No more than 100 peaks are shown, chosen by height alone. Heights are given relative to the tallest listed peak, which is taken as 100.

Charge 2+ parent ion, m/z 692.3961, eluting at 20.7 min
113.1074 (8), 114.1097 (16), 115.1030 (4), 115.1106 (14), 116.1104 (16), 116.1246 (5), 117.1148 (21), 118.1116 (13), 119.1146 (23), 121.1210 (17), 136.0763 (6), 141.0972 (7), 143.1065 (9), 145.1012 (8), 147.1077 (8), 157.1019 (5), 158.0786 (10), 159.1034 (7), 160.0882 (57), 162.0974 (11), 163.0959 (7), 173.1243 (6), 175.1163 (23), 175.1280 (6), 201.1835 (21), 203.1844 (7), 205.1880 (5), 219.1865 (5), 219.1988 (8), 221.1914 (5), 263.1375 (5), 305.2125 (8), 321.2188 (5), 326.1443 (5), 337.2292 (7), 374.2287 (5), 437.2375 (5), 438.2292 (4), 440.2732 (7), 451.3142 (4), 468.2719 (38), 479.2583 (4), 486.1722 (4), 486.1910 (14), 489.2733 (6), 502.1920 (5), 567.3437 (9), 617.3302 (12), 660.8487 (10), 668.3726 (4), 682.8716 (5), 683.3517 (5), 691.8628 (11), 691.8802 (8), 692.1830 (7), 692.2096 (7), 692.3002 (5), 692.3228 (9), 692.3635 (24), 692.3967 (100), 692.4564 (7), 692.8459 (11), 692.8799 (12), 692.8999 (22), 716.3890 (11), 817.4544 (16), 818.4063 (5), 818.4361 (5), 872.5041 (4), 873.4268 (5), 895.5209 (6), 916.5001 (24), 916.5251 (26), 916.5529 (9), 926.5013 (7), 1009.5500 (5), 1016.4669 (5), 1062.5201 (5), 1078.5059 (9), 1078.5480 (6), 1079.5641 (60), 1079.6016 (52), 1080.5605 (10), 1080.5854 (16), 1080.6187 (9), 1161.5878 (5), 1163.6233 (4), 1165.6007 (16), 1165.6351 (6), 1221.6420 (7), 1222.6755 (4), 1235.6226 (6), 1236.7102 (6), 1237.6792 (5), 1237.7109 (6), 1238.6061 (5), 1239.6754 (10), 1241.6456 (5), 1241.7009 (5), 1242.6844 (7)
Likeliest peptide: (itraq8)-YVTVQNTVR (confident)
PTMs: an iTRAQ 8-plex tag on the N-terminus | Calculated mass: 1382.7825 Da | Mass error: -3.5 ppm | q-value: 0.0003 | Measured neutral mass: 1382.778 Da | Order taken from the database: T7-V8
Ion assignments: 113.11 tag reporter, 114.11 tag reporter, 115.10 tag reporter, 115.11 tag reporter, 116.11 tag reporter, 117.11 tag reporter, 118.11 tag reporter, 119.11 tag reporter, 121.12 tag reporter, 136.08 Y immonium, 175.12 y1, 305.21 whole tag, 440.27 a1, 468.27 b1, 489.27 y4, 567.34 b2, 617.33 y5, 692.40 p++, 716.39 y6, 817.45 y7, 895.52 b5, 916.53 y8, 1009.55 b6

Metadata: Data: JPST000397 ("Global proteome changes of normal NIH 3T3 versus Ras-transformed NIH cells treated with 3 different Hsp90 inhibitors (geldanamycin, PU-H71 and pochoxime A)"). Sample species: Mus musculus. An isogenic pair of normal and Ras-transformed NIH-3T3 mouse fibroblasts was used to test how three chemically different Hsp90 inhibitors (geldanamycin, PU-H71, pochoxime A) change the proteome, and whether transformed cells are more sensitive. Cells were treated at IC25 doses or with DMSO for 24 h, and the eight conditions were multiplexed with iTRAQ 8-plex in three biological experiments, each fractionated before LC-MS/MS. Proteins were digested with trypsin. Instrument used: TripleTOF 5600.